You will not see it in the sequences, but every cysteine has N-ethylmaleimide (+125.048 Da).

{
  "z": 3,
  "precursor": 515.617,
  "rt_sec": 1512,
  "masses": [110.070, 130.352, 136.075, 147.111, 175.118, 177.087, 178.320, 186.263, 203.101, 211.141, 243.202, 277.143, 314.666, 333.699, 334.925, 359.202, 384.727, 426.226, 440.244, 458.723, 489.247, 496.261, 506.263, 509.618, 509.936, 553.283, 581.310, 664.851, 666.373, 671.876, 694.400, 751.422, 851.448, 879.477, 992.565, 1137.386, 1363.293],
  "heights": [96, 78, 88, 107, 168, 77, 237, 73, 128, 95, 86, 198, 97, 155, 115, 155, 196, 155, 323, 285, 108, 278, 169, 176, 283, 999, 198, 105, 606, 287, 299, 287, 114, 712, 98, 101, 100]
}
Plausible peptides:
1) AQRPAGLGQIGHRPS (0.99)
PTMs: none
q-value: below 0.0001
Taxon: Rhodotorula toruloides
Peak labels: 203.101 y2; 359.202 y3; 496.261 y4; 553.283 y5; 277.143 y5(2+); 666.373 y6; 851.448 y8; 426.226 y8(2+); 581.310 b6; 694.400 b7; 751.422 b8; 879.477 b9; 440.244 b9(2+); 992.565 b10; 671.876 b13(2+); 664.851 y13-NH3(2+); 509.618 parent-H2O(3+); 509.936 parent-NH3(3+); 110.070 H immonium

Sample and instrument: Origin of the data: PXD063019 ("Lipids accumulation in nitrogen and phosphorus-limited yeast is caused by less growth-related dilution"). Species listed for the study: Yarrowia lipolytica and Rhodotorula toruloides. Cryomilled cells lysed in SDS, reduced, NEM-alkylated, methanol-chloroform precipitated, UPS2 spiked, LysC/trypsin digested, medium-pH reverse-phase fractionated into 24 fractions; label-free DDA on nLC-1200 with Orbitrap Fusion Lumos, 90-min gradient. The sample: strain: IFO0880; material: cells; method: label-free data-dependent acquisition, Orbitrap Fusion Lumos. The digest was prepared with trypsin. Fragmented using HCD.